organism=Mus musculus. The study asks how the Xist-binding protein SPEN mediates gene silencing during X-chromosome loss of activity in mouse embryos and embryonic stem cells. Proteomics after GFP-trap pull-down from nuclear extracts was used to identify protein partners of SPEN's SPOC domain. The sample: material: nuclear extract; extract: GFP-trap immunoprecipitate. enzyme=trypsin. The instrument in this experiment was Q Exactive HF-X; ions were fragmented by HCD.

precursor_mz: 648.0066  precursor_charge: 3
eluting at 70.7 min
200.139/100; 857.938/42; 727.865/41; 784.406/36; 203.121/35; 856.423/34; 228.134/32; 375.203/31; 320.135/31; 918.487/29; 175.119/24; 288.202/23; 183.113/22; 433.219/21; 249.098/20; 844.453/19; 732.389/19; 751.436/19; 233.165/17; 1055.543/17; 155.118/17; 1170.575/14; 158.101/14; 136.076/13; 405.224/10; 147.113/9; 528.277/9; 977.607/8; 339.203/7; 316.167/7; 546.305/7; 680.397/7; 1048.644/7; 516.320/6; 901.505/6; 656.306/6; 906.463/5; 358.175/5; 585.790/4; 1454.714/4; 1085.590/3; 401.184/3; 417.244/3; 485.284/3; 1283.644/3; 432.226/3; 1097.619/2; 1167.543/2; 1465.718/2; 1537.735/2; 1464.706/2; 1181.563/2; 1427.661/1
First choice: NLFIGNLDHSVSEVELR
P(correct): 99%
Modified residues: none | Monoisotopic mass: 1940.9956 Da | Share of listed intensity explained: 54% | Backbone bonds with an ion: 10 of 16 | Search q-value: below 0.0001 | Protein's organism: Mus musculus
What each peak is: 200.139 (a2+), 857.938 (y15++), 727.865 (y13++), 784.406 (y14++), 228.134 (b2+), 375.203 (b3+), 918.487 (y8+), 175.119 (y1+), 288.202 (y2+), 732.389 (y6+), 1055.543 (y9+), 1170.575 (y10+), 528.277 (y9++), 358.175 (b3-NH3+), 585.790 (y10++), 1454.714 (y13+), 417.244 (y3+), 432.226 (int. FIGN)